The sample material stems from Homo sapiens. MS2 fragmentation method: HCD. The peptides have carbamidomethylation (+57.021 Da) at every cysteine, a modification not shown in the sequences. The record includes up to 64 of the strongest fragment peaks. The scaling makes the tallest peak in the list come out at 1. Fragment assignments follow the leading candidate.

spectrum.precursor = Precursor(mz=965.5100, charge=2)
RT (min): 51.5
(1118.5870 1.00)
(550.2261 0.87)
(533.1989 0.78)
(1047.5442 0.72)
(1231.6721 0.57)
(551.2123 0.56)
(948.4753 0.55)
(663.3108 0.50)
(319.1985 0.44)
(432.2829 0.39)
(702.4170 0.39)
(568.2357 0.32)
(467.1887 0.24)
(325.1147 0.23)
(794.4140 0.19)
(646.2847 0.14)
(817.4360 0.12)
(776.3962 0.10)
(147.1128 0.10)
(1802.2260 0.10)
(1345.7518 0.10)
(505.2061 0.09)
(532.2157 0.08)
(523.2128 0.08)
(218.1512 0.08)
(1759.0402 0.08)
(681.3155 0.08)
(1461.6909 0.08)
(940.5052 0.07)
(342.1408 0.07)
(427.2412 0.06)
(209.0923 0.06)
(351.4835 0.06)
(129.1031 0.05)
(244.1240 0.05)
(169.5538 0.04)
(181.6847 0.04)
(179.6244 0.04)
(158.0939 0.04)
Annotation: y11 (1118.5870); y10 (1047.5442); y12 (1231.6721); y9 (948.4753); y3 (319.1985); y4 (432.2829); y7 (702.4170); b6-H2O (568.2357); b5-H2O (467.1887); b8-H2O (794.4140); y8 (817.4360); y1 (147.1128); y2 (218.1512); b7-H2O (681.3155); b2-H2O (209.0923); y1-H2O (129.1031)
Proposed peptides:
* EPSNGTLLAVMDGNVITAK | 90%
Elemental formula: C82H140N22O29S
Monoisotopic mass: 1928.9877 Da
Error: +9.2 ppm
Matched intensity: 55%
Source protein: Ketimine reductase mu-crystallin (CRYM, Q14894)
Residues: 100-118
Protein's organism: Homo sapiens
Order not shown by the fragments: E1-L7, G13-V15